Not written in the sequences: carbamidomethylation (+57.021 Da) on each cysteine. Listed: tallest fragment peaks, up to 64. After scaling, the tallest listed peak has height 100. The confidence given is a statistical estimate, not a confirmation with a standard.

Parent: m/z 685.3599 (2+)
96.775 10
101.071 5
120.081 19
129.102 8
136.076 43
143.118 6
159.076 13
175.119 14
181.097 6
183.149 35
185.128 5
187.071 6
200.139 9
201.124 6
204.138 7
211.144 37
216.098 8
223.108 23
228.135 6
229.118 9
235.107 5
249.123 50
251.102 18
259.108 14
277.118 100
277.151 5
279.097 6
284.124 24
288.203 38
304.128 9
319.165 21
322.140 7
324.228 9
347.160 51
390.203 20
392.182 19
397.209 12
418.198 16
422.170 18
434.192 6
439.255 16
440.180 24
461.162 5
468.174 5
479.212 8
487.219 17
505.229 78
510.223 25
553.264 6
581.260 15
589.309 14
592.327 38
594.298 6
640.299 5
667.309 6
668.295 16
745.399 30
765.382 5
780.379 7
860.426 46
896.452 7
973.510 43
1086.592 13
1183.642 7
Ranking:
* DAPLLDGVWDLR (high)
Monoisotopic mass: 1368.7038 Da
Precursor mass error: +1.1 ppm
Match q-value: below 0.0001
Neutral mass: 1368.705 Da
Order not shown by the fragments: D1-A2, G7-V8, W9-D10
Fragment matches:
a(2)+: 159.076
y(1)+: 175.119
b(2)+: 187.071
b(3)+: 284.124
y(2)+: 288.203
int PLL: 324.228
b(4)+: 397.209
int PLLD: 439.255
y(4)+: 589.309
y(10)++: 592.327
y(6)+: 745.399
y(7)+: 860.426
y(8)+: 973.510
y(9)+: 1086.592
y(10)+: 1183.642

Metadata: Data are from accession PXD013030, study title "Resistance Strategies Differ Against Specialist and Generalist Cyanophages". Digested with trypsin. Data were collected with HCD fragmentation on Q Exactive.